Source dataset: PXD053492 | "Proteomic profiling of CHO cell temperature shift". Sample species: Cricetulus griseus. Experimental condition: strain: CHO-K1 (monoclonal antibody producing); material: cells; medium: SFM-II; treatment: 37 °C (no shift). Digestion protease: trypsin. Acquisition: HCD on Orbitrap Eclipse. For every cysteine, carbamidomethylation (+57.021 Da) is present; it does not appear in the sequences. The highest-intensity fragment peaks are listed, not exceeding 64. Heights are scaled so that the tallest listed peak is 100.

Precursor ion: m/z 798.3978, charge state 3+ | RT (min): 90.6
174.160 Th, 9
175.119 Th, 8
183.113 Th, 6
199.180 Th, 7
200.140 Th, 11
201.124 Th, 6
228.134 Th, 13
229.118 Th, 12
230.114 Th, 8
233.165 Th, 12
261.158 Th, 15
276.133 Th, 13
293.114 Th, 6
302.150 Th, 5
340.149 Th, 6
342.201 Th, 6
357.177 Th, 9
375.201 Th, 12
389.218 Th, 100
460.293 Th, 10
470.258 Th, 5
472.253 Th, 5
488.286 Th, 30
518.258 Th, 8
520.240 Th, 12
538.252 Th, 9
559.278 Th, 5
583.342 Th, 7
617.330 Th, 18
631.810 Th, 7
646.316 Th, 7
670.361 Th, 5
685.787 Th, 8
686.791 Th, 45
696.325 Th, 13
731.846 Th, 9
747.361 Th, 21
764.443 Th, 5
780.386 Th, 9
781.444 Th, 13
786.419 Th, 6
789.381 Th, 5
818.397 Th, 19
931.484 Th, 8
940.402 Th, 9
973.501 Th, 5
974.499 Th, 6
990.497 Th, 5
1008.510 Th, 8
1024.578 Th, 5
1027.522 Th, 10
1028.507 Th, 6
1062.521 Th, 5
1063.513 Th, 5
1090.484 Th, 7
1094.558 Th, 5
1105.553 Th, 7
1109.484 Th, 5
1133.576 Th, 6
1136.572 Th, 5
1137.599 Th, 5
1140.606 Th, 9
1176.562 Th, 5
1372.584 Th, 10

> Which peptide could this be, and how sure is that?
SPQSLGHAAAAAAEEALATSSPEAR
Confidence: 90%

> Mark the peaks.
y1 175.119, y3 375.201, y4 472.253, y5 559.278, y6 646.316, y7 747.361, y8 818.397, y9 931.484, b12 1062.521, b13 1133.576, b14++ 631.810, b15++ 696.325, b16++ 731.846, b11-H2O 973.501, b11-H2O 13C 974.499